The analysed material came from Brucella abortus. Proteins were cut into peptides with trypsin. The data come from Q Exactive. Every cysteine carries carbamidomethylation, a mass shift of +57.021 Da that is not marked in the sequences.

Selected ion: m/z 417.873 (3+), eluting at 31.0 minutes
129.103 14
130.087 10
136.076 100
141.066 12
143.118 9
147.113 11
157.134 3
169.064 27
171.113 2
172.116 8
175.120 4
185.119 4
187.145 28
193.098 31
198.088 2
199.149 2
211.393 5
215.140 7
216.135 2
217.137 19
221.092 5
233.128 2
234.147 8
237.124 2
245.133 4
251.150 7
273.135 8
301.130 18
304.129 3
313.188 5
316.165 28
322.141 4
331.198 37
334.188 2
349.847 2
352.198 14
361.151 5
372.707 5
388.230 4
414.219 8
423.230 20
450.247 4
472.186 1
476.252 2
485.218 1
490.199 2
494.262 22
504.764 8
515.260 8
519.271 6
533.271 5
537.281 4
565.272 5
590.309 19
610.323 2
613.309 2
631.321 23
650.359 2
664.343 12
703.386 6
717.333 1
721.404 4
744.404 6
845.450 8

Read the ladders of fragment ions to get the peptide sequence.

The precursor m/z of 417.873 at charge 3+ translates to a neutral mass of 1250.597 Da.

Start at 19.018 (water plus a proton) and follow the y series from the C-terminus:
y1 147.113: +128.095 = K
y2 234.147: +87.034 = S
y3 331.198: +97.051 = P
y4 494.262: +163.064 = Y
y5 631.321: +137.059 = H
y6 744.404: +113.083 = L/I
y7 845.450: +101.046 = T
Mass difference, last y ion to MH+: 406.15 = residues left unassigned

Result: [406.15]TLHYPSK, incomplete where a mass is shown. Read L as L or I.

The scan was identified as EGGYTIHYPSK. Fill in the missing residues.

Gap 406.15 -> EGGY (406.149)
Calculated mass 1250.593 Da; observed 1250.597 Da.

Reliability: 99%
Identified fragments:
129.103,y1-H2O
130.087,y1-NH3
136.076,immonium Y
147.113,y1
187.145,TI-CO internal
193.098,GY-CO internal
215.140,TI internal
216.135,y2-H2O
221.092,GY internal
234.147,y2
251.150,IH internal
273.135,HY-CO internal
301.130,HY internal
304.129,GYT-H2O internal
313.188,y3-H2O
316.165,y5^2
322.141,GYT internal
331.198,y3
334.188,TIH-H2O internal
352.198,TIH internal
372.707,y6^2
423.230,y7^2
476.252,y4-H2O
485.218,HYPS internal
490.199,b5-H2O
494.262,y4
504.764,y8^2
515.260,YTIH internal
533.271,y9^2
613.309,y5-H2O
631.321,y5
744.404,y6
845.450,y7